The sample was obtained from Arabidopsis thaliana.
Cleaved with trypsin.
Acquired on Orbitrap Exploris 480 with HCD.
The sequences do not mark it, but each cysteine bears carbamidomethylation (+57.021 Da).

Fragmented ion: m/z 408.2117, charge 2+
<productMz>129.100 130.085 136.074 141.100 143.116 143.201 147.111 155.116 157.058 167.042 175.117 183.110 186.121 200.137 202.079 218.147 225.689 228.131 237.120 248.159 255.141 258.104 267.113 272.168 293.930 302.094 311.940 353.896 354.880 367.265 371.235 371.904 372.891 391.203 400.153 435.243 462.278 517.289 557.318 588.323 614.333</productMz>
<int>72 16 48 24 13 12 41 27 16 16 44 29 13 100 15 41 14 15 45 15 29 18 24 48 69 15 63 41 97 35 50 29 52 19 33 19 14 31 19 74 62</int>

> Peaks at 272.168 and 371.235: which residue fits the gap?
Observed difference: 99.067. Matching residue: valine (V). Residue mass: 99.068.

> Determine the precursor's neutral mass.
Subtract 1.00728 from the m/z and multiply the result by 2: 814.409 Da.

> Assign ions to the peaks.
y1 175.117, y2 272.168, y3 371.235, y5 614.333, b2 202.079, y2-NH3 255.141

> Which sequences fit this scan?
SNGWVPR
Confidence: secure, 99%

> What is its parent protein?
Eukaryotic translation initiation factor isoform 4G-1 (EIF(ISO)4G1, Q93ZT6), residues 439 to 445; it is shared, with other genes numbering 1.

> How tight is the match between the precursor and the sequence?
The expected m/z is 408.2116, making the error +0.3 ppm.

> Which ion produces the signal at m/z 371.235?
Ion y3 is the peak at m/z 371.235: the last 3 residues (VPR), charge 1+.